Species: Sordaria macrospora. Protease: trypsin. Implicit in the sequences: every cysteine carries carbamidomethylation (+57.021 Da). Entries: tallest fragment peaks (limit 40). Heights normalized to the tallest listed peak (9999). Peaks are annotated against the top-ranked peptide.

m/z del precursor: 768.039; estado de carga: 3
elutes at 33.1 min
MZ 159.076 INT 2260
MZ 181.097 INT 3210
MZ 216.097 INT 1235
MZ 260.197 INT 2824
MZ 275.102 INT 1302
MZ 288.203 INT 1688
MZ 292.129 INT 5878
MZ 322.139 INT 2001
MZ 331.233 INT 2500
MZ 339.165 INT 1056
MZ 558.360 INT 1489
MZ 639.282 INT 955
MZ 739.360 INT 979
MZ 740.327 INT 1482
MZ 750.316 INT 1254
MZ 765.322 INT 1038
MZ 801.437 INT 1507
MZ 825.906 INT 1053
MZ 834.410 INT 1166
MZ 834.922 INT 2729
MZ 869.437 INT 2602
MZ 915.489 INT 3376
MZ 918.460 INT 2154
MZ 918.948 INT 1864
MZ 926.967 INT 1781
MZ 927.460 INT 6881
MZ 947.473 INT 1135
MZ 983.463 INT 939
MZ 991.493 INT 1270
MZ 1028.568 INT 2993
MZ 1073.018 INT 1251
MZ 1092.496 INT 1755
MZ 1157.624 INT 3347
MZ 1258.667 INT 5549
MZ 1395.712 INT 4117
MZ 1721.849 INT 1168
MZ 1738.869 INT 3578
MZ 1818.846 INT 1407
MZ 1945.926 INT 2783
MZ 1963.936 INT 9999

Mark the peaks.
260.197 y2+ +LK, 331.233 y3+ +A, 558.360 y5+ +NL, 801.437 y7+ +NE, 915.489 y8+ +N, 1028.568 y9+ +L, 1157.624 y10+ +E, 1258.667 y11+ +T, 1395.712 y12+ +H, 834.410 y15++ +SNA, 1738.869 y16+ +A, 926.967 y17++ +N, 159.076 b2+ +SA, 322.139 b3+ +Y, 825.906 y15-NH3++, 1721.849 y16-NH3+, 918.460 y17-NH3++, 1963.936 y18-NH3+, 292.129 int YQ

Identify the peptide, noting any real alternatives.
SAYQNASNAHTELNNENLALK, 0.99

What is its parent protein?
Chromo domain-containing protein (SMACR_06639, A0A8S8ZQ21), residues 1214 to 1234.

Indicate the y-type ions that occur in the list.
y2, y3, y5, y7, y8, y9, y10, y11, y12, y15, y16 and y17.